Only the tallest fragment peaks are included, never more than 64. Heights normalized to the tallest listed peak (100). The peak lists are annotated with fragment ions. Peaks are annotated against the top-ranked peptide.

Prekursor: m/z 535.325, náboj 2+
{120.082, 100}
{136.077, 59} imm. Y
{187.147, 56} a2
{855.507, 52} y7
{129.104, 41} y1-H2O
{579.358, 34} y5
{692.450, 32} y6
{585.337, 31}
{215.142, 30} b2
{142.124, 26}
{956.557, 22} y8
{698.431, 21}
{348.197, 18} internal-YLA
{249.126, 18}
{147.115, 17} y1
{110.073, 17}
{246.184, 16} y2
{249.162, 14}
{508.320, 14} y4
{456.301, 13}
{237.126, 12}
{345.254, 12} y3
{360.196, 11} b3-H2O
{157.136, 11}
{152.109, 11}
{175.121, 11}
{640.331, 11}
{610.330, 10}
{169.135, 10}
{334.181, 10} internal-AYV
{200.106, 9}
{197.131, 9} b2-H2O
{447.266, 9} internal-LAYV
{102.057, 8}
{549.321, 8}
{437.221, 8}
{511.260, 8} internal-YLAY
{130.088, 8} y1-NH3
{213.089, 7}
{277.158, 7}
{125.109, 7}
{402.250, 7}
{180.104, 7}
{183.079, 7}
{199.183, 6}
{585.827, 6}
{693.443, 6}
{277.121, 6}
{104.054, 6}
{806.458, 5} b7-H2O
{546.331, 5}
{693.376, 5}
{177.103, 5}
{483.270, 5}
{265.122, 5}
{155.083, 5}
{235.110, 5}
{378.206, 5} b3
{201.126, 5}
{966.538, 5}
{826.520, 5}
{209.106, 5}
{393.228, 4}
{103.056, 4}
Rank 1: LTYLAYVVK
Estimated probability: 0.99
Mods: none | Chemical formula: C53H84N10O13 | Intensity explained: 49% | Residues the ladder does not order: none

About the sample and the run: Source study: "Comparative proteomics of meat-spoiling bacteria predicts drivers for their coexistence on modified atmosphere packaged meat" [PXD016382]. The sample: material: bacterial cells; medium: meat simulation medium; time: exponential growth phase. The protease here was trypsin. The instrument in this experiment was Q Exactive HF-X; ions were fragmented by HCD.